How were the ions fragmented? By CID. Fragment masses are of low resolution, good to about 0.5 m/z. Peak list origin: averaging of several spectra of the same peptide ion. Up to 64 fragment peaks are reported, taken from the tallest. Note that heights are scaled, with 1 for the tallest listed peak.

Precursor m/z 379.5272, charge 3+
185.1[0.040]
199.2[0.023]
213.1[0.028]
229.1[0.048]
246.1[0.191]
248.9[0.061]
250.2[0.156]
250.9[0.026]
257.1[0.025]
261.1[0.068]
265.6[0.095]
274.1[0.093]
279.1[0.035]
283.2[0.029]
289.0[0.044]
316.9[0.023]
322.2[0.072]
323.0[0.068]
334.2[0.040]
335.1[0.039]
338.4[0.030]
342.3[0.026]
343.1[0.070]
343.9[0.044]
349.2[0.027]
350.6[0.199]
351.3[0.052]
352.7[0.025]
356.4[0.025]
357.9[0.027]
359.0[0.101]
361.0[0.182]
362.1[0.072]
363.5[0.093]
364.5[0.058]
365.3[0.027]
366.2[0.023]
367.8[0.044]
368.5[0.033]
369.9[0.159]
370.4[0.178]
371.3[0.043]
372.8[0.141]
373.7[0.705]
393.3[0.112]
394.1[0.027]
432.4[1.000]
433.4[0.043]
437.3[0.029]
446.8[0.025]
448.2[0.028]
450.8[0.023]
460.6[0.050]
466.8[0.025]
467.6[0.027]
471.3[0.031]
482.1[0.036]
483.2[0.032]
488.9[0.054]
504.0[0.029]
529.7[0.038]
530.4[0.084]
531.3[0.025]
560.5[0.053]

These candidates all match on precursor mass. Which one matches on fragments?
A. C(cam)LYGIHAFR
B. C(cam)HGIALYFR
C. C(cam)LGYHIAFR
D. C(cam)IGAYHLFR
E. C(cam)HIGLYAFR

A; C(cam)LYGIHAFR. Per candidate, the matched b and y ions number 11 for A, 4 for B, 7 for C, 7 for D and 8 for E.

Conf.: very strong, 99%
Annotation: a2 = 246.1, y4^2+ = 265.6, b2 = 274.1, y6^2+ = 350.6, b6^2+ = 372.8, parent-18^3+ = 373.7, y3 = 393.3, y3 isotope = 394.1, y7^2+ = 432.4, b3 = 437.3, y4 = 530.4, y4 isotope = 531.3